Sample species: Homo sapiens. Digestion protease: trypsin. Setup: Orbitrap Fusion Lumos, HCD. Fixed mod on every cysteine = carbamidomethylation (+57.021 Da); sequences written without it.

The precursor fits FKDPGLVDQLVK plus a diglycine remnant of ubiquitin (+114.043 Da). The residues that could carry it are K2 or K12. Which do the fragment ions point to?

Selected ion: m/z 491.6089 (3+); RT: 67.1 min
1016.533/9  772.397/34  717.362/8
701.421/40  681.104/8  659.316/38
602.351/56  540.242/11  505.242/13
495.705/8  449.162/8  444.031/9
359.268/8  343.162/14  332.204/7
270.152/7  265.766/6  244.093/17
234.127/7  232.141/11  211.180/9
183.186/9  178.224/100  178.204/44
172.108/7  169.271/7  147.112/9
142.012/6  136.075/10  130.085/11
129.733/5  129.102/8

Assigned site K2: FK[+114.0429]DPGLVDQLVK. The observation of y(5) at 602.351, b(5) at 659.316 and y(6) at 701.421 is consistent with K2 and inconsistent with K12.

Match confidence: 99%
Identified fragments:
- y(1)-H2O, 129.102
- y(1)-NH3, 130.085
- y(1), 147.112
- internal VDQ, 343.162
- y(3), 359.268
- b(3), 505.242
- y(5), 602.351
- b(5), 659.316
- y(6), 701.421
- b(6), 772.397